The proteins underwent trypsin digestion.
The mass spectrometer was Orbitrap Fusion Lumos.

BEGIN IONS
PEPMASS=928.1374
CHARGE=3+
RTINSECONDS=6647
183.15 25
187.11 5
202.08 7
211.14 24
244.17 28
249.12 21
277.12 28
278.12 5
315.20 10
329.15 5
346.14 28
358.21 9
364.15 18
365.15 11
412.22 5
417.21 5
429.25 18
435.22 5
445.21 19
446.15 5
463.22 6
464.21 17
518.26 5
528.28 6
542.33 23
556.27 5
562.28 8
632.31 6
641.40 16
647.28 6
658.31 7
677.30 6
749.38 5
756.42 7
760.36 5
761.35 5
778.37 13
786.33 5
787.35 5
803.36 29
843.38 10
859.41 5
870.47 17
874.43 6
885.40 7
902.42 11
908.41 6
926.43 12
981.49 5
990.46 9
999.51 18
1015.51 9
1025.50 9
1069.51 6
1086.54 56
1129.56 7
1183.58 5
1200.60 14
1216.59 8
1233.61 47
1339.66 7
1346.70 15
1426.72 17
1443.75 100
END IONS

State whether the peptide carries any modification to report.
None to report.

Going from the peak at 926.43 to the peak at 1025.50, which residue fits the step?
Gap of 99.07 observed, consistent with residue mass 99.07 for valine (V).

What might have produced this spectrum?
FESVVSYNVSNIPLFSENDVLNAPK (confidence 99%)

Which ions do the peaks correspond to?
244.17 is y2, 315.20 is y3, 429.25 is y4, 542.33 is y5, 641.40 is y6, 756.42 is y7, 870.47 is y8, 999.51 is y9, 1086.54 is y10, 1233.61 is y11, 1346.70 is y12, 1443.75 is y13, 277.12 is b2, 364.15 is b3, 463.22 is b4, 926.43 is b8, 1025.50 is b9, 1339.66 is b12, 412.22 is y4-17, 981.49 is y9-18, 1069.51 is y10-17, 1216.59 is y11-17, 1426.72 is y13-17, 346.14 is b3-18, 445.21 is b4-18, 908.41 is b8-18, 249.12 is a2, 435.22 is a4, 183.15 is int IP-28, 187.11 is int SV, 202.08 is int SN, 211.14 is int IP, 278.12 is int YN, 329.15 is int NDV, 358.21 is int PLF, 365.15 is int SYN, 446.15 is int SEND, 464.21 is int VSYN

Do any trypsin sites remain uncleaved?
Zero missed sites.

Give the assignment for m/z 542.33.
m/z 542.33 represents y5, namely the last 5 residues (LNAPK), charge 1+.

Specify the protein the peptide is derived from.
ATP synthase subunit gamma (g.2178, A0A1B6EJI0, Cuerna arida), residues 165 to 189.